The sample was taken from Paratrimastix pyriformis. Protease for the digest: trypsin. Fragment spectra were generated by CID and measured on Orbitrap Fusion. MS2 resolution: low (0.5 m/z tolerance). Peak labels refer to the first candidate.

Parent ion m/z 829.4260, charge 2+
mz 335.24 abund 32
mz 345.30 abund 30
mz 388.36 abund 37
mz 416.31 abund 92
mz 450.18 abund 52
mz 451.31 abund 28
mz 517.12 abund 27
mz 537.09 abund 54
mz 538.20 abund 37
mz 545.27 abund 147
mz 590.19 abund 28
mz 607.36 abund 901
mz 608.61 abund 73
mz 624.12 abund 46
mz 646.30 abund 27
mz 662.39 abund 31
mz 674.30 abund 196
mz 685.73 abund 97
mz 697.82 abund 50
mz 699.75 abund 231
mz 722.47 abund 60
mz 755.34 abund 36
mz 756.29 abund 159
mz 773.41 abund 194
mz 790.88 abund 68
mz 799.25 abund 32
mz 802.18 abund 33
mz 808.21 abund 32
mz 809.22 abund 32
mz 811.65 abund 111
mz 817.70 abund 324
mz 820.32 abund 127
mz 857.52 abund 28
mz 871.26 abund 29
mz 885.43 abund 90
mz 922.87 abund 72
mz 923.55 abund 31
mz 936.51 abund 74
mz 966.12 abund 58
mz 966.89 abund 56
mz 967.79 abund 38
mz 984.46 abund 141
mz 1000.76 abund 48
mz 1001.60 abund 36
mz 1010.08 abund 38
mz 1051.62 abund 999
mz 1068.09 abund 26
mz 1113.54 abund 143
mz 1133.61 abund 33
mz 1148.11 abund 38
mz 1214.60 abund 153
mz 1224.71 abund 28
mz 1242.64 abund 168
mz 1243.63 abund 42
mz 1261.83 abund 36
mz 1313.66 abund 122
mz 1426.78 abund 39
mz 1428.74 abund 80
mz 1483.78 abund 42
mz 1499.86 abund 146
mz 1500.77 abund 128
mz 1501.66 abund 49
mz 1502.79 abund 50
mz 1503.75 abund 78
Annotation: y3 +LGR 345.30; y5 +YV 607.36; y6 +D 722.47; y7 +Y 885.43; y8 +V 984.46; y9 +E 1113.54; y10 +E 1242.64; b1 +(tmt)-W 416.31; b2 +E 545.27; b3 +E 674.30; b4 +V 773.41; b5 +Y 936.51; b6 +D 1051.62; b7 +Y 1214.60; b8 +V 1313.66; b9 +L 1426.78; b10 +G 1483.78; y10-H2O 1224.71; b4-H2O 755.34; a1 388.36; a3 646.30; parent-H2O^2 820.32; y10 isotope 1243.63
Match: (tmt)-WEEVYDYVLGR, probability 0.99
PTMs: a TMT 6/10/11-plex tag on the N-terminus; Chemical formula: C75[13C]4H113N16[15N]O22; Calculated mass: 1656.8351 Da; Intensity explained: 59%; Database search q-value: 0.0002; Organism: Paratrimastix pyriformis